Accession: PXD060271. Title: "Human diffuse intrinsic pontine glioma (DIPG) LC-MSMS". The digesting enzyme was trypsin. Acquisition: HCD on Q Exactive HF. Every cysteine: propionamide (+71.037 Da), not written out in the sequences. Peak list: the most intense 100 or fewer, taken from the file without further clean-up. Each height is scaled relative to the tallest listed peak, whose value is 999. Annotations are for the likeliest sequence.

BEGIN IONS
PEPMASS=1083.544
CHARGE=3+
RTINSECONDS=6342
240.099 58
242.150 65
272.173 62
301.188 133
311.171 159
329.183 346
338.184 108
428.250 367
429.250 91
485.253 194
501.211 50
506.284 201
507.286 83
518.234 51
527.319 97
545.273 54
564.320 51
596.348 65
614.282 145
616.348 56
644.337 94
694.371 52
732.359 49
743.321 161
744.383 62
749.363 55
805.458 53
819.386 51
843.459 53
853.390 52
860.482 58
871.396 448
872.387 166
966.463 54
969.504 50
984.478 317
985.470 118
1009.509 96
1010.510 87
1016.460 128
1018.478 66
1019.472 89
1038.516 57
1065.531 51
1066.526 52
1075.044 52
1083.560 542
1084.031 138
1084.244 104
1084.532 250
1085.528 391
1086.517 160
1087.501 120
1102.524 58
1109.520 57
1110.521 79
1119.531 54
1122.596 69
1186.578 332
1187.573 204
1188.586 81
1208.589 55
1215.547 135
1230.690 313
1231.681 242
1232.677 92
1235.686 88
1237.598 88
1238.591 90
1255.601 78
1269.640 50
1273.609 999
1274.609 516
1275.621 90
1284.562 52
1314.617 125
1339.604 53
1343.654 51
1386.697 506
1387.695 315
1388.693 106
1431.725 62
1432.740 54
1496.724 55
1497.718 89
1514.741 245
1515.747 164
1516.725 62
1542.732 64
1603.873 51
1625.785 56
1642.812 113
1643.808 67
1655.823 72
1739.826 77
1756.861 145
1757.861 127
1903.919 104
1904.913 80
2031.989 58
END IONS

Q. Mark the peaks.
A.
ion	m/z
y10	1273.61
y10 13C	1274.61
y11	1386.70
y6	871.40
y8	1085.53
b4	428.25
b3	329.18
y9	1186.58
y7	984.48
y11 13C	1387.70
y12	1514.74
y9 13C	1187.57
y3	485.25
y12 13C	1515.75
b3-H2O	311.17
y4	614.28
y14	1756.86
a3	301.19
y14 13C	1757.86
y13	1642.81
y2	338.18
y11 13C2	1388.69
y15	1903.92
b5	527.32
b4 13C	429.25
y10 13C2	1275.62
y12-NH3	1497.72
y9 13C2	1188.59
y15 13C	1904.91
y10-H2O	1255.60
y14-NH3	1739.83
y13 13C	1643.81
internal QL	242.15
b6-H2O	596.35
b7-NH3	744.38
b8	860.48
y16	2031.99
y13-NH3	1625.79
y12-NH3++	749.36
y12-H2O	1496.72
y7-H2O	966.46
b8-NH3	843.46
y6-H2O	853.39
internal QFNQ	518.23

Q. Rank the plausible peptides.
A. NTLVVSFVDLEQFNQQLSTTIQEEFYR
Reliability: near certain, 99%

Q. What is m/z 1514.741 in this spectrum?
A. Peak at m/z 1514.741, assigned y12: the last 12 residues (QLSTTIQEEFYR), charge 1+.

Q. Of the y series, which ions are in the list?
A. y2, y3, y4, y6, y7, y8, y9, y10, y11, y12, y13, y14, y15 and y16.

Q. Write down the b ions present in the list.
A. b3, b4, b5 and b8.

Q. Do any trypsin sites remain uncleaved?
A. No site was missed.